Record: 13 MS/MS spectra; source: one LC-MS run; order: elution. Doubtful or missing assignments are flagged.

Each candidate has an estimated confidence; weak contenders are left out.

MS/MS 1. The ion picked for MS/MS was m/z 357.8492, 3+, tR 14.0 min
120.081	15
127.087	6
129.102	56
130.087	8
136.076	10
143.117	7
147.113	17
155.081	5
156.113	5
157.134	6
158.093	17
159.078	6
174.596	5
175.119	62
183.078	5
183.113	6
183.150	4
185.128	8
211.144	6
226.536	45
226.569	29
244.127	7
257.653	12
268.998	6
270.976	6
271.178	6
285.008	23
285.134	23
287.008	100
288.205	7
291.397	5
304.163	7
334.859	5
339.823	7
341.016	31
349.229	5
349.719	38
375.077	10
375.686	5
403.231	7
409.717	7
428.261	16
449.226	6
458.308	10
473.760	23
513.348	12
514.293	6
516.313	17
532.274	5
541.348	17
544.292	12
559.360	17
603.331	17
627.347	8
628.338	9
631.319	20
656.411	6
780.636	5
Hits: not identified

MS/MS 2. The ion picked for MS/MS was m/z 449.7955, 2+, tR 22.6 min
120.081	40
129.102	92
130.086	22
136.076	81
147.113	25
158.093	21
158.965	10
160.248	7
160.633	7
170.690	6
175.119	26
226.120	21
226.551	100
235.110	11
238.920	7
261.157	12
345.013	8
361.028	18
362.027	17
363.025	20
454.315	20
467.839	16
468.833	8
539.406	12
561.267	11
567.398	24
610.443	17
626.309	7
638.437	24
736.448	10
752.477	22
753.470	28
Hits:
* RLLALANK - moderate
Labelled peaks: {"y1-H2O": 129.102, "y1-NH3": 130.086, "y1": 147.113, "y2": 261.157, "b4": 454.315, "a5": 539.406, "b5": 567.398, "a6": 610.443, "b6": 638.437, "b7": 752.477}

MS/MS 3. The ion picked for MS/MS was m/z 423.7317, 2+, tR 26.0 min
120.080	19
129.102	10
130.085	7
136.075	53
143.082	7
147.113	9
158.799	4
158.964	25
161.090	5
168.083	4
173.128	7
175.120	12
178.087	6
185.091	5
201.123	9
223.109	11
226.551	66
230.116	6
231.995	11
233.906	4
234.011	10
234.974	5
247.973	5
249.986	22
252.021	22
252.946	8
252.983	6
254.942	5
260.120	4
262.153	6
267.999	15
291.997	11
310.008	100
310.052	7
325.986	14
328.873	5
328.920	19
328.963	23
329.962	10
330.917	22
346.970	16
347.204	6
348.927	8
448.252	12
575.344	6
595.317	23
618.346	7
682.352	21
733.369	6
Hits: not identified

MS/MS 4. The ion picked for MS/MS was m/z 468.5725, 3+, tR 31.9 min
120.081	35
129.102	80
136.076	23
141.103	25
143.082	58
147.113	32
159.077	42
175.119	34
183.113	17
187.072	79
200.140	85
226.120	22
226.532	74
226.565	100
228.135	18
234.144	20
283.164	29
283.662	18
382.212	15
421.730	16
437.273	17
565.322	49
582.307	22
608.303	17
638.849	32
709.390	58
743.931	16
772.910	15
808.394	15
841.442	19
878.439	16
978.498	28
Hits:
* DAAPAGADGLPGVHR - moderate
Labelled peaks: {"a2": 159.077, "y1": 175.119, "b2": 187.072, "int(PAG)": 226.120, "y5 2+": 283.164, "y5": 565.322}

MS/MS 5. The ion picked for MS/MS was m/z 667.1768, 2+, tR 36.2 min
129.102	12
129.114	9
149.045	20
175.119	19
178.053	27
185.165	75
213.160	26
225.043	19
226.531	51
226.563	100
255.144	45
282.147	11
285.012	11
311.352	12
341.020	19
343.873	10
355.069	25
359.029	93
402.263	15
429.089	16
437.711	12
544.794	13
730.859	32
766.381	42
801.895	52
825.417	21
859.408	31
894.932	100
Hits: no peptide assigned

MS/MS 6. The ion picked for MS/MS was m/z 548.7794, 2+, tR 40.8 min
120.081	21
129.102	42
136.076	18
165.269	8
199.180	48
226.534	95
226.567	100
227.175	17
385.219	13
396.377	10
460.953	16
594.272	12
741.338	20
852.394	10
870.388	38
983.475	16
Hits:
* ILEFDGTSSK - high
Molecular formula: C48H77N11O18
Labelled peaks: {"imm. F": 120.081, "y1-H2O": 129.102, "a2": 199.180, "b2": 227.175, "y6": 594.272, "y7": 741.338, "y8": 870.388, "y9": 983.475}

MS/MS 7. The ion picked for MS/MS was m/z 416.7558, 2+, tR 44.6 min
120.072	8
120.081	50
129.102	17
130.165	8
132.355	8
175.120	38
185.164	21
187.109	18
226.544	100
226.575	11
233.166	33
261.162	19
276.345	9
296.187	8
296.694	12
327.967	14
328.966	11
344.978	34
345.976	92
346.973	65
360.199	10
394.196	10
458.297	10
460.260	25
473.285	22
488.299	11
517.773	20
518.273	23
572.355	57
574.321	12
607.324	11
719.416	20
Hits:
* IFVLQGR - high
Molecular formula: C39H65N11O9
Labelled peaks: {"imm. F": 120.081, "y1": 175.120, "a2": 233.166, "b2": 261.162, "y3": 360.199, "y4": 473.285, "y5": 572.355, "y6": 719.416}

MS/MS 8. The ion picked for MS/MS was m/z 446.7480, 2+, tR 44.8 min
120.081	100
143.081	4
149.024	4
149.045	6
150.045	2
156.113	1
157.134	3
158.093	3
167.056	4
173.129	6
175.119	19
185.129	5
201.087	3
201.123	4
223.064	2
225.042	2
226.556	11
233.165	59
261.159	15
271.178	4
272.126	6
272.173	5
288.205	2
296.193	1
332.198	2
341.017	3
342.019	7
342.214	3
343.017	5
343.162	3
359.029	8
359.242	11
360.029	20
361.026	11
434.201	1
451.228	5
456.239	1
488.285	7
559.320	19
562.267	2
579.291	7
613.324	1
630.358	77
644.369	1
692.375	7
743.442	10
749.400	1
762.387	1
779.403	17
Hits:
* ISIQFER - high
Molecular formula: C40H65N11O12
Labelled peaks: {"imm. F": 120.081, "y1-NH3": 158.093, "a2": 173.129, "y1": 175.119, "b2": 201.123, "b3-H2O": 296.193, "y3-NH3": 434.201, "y3": 451.228, "y4-NH3": 562.267, "y4": 579.291, "y5": 692.375, "y6-NH3": 762.387, "y6": 779.403}
Probable second peptide in the scan: FLAAEALR [z=2] - b2 261.159, y2 288.205, b3 332.198, y3 359.242, y4 488.285, y5 559.320, y6 630.358, y7 743.442

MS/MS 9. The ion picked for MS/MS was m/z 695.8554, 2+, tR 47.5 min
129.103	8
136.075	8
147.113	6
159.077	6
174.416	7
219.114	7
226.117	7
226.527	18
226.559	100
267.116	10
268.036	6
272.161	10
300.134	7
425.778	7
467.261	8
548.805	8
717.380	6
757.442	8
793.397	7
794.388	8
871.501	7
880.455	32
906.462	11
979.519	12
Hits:
* YMPQNPDLIATK - high
Molecular formula: C62H99N15O19S
Labelled peaks: {"y1-H2O": 129.103, "imm. Y": 136.075, "y1": 147.113, "a2": 267.116, "y10 2+": 548.805, "y7": 757.442, "y8": 871.501}

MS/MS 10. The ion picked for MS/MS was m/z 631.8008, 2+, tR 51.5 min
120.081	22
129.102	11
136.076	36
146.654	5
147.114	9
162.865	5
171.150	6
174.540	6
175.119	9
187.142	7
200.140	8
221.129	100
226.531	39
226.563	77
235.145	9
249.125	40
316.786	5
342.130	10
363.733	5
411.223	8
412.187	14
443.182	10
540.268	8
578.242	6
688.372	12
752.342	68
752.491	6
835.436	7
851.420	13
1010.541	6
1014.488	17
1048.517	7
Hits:
* TFYVPDETYK - high
* TFYVPEDTYK - very low
The fragments do not clearly separate these candidates.
Molecular formula: C60H83N11O19
Labelled peaks (top candidate): {"imm. F": 120.081, "y1-H2O": 129.102, "imm. Y": 136.076, "y1": 147.114, "a2": 221.129, "b2": 249.125, "int(PDE)": 342.130, "y3": 411.223, "b3": 412.187, "int(PDET)": 443.182, "y4": 540.268, "y6": 752.342, "y7": 851.420, "y8": 1014.488}

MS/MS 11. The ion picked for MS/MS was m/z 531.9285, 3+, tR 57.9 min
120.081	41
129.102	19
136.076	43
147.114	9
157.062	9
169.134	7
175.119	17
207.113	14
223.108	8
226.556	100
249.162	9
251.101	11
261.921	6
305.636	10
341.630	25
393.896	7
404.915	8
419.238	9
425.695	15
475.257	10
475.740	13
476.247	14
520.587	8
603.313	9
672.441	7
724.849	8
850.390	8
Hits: no reliable match

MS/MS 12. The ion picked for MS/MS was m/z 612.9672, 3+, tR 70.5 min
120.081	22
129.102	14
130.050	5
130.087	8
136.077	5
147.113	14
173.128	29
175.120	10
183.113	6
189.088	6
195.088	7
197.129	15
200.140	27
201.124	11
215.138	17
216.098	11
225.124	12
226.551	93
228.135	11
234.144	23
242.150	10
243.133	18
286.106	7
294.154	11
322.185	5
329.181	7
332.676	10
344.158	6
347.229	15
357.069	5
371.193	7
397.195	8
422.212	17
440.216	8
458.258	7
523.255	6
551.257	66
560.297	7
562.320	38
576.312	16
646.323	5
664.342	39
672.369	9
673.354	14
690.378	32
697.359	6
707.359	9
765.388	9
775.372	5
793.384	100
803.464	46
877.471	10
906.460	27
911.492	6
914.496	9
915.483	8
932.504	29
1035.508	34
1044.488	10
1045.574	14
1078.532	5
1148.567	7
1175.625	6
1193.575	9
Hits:
* NLDTSIDSNGLFTHFR - high
Molecular formula: C80H121N23O27
Labelled peaks: {"imm. F": 120.081, "y1": 175.120, "a2": 200.140, "b2": 228.135, "y2": 322.185, "y4": 560.297, "y12 2+": 697.359, "y5": 707.359, "y7": 877.471, "y9": 1078.532, "y10": 1193.575}

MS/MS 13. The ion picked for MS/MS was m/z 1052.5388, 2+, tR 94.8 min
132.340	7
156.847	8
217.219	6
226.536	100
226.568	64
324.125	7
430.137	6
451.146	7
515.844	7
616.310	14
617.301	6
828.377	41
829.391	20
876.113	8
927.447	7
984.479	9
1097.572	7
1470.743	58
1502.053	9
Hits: no reliable match

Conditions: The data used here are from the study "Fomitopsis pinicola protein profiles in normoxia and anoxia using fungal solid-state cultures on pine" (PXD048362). The specimen is from Fomitopsis pinicola. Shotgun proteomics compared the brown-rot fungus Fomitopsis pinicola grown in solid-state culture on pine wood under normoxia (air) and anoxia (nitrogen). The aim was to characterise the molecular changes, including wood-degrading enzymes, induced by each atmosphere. The enzyme used for digestion was trypsin. Measured on Orbitrap Exploris 480.